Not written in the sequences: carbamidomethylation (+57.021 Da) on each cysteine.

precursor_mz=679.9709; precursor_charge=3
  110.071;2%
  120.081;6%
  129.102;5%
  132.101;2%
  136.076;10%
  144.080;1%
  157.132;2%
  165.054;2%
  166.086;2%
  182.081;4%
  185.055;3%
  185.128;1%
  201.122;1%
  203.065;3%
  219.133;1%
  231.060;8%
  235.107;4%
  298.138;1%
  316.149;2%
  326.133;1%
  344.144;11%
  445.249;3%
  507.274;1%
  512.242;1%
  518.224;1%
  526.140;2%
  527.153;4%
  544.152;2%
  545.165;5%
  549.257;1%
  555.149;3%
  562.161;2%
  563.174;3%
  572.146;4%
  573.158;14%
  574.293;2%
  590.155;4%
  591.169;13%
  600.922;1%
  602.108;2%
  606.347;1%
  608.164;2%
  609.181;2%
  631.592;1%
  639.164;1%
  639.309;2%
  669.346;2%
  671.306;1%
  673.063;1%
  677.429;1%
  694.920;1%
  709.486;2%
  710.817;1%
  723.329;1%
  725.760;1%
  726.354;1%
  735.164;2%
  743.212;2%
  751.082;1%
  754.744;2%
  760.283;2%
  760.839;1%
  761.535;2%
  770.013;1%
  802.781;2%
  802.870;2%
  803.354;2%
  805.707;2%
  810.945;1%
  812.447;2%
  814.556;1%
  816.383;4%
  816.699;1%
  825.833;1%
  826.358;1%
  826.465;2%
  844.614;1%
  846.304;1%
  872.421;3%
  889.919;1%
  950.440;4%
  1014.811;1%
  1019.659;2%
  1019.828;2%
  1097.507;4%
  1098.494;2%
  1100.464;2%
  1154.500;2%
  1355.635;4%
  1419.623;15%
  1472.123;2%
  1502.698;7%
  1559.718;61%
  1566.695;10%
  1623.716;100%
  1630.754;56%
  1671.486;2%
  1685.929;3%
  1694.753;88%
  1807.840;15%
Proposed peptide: DDLAGFYRSEYM(+15.99)EGNVR
Probability correct: 99%
Chemical formula: C87H128N24O31S
Calculated mass: 2036.8898 Da
Precursor mass error: +0.5 ppm
Matched intensity: 70%
Bonds covered: 10 of 16
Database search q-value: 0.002
Protein: Aminopeptidase N (ANPEP, P15144)
Observed mass: 2036.891 Da
Residues whose order the peaks leave open: Y7-R8, S9-E10, Y11-M12, N15-R17
Peak labels: 1623.72: y13, 1694.75: y14, 1559.72: y13-CH4SO, 1630.75: y14-CH4SO, 1419.62: y11, 1807.84: y15, 344.14: b3, 1566.70: y12, 136.08: Imm-Y, 231.06: b2, 1502.70: y12-CH4SO, 120.08: Imm-F, 1355.64: y11-CH4SO, 203.07: a2, 445.25: y4, 316.15: a3, 157.13: int. LA-CO, 574.29: y5, 803.35: y13-H2O++, 1154.50: b10, 1100.46: y9, 326.13: b3-H2O, 185.13: int. LA, 825.83: b14++

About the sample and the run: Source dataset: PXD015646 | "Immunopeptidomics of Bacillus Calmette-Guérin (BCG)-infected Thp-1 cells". PMA-differentiated THP-1 cells infected with BCG-GFP; lysis, immunoprecipitation with W6/32 (HLA class I), acid elution, RP-HPLC cleanup into two pooled fractions (odd/even); nanoLC-MS/MS on Orbitrap Fusion Lumos, HCD, searched with no enzyme specificity. Sample conditions: organism: Homo sapiens infected with Mycobacterium bovis BCG; strain: THP-1; material: macrophage-like cells (PMA-differentiated); treatment: infection with BCG-GFP; extract: HLA class I-bound peptides (W6/32 immunoprecipitation); fraction: pooled odd HPLC fractions. Sample preparation did not include digestion with a protease. The peptides were measured on Orbitrap Fusion Lumos.